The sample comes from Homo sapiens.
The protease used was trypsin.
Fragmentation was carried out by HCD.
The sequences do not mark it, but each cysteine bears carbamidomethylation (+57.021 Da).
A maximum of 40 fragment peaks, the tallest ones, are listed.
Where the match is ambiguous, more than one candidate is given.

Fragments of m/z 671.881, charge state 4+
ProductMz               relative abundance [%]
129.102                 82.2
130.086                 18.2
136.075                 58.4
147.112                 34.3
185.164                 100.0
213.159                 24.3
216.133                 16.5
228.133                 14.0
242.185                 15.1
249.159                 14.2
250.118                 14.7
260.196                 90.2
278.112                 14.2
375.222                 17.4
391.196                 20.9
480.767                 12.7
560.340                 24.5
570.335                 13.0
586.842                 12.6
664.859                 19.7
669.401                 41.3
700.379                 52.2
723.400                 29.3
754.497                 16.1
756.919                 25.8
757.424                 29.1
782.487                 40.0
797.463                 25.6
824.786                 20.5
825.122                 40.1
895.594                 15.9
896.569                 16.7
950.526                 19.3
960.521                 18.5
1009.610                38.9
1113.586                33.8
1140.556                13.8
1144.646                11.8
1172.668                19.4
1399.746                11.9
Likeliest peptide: LVQTRAILNYIASKYNLYGKDIK [high]
Modified residues: none
Chemical formula: C124H202N32O34
Calculated mass: 2683.5061 Da
Intensity explained: 86%
Cleavages seen: 14 of 22
Measured neutral mass: 2683.495 Da
Peak labels: 129.102 -> y1-H2O; 130.086 -> y1-NH3; 136.075 -> immonium Y; 147.112 -> y1; 185.164 -> a2; 213.159 -> b2; 216.133 -> int(SK); 228.133 -> int(VQ); 242.185 -> y2-H2O; 250.118 -> int(NY-CO); 260.196 -> y2; 278.112 -> int(NY); 375.222 -> y3; 391.196 -> int(LNY); 560.340 -> y5; 586.842 -> b10 2+; 664.859 -> y11 2+; 669.401 -> b6; 700.379 -> y12 2+; 723.400 -> y6; 756.919 -> y13 2+; 757.424 -> y13 2+ iso1; 782.487 -> b7; 824.786 -> y21 3+; 825.122 -> y21 3+ iso1; 950.526 -> y8; 1009.610 -> b9; 1113.586 -> y9; 1172.668 -> b10; 1399.746 -> y12